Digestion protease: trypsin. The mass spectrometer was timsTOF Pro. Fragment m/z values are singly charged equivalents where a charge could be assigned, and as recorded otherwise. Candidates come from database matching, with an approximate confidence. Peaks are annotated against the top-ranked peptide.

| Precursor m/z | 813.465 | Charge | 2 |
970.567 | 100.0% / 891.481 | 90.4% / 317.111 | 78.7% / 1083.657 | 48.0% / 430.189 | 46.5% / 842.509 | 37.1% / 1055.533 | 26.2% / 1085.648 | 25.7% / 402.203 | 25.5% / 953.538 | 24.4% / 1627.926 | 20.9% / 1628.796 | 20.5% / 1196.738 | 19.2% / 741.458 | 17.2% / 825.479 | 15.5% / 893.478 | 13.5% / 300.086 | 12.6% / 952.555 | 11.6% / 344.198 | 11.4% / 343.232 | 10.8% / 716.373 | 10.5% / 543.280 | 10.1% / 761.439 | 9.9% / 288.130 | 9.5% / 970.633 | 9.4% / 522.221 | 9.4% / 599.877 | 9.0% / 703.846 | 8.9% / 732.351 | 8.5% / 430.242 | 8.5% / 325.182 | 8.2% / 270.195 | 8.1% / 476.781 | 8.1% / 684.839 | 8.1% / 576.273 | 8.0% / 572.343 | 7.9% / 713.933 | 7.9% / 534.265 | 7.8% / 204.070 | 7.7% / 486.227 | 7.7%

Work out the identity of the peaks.
343.232 (y3 +PVK), 741.458 (y6 +ELR), 842.509 (y7 +T), 970.567 (y8 +Q), 1083.657 (y9 +I), 1196.738 (y10 +L), 317.111 (b3 +NSD), 430.189 (b4 +I), 543.280 (b5 +L), 825.479 (y7-NH3), 952.555 (y8-H2O), 953.538 (y8-NH3), 476.781 (y8-H2O²⁺), 300.086 (b3-NH3)

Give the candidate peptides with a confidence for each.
{"NSDILIQTELRPVK": 0.99}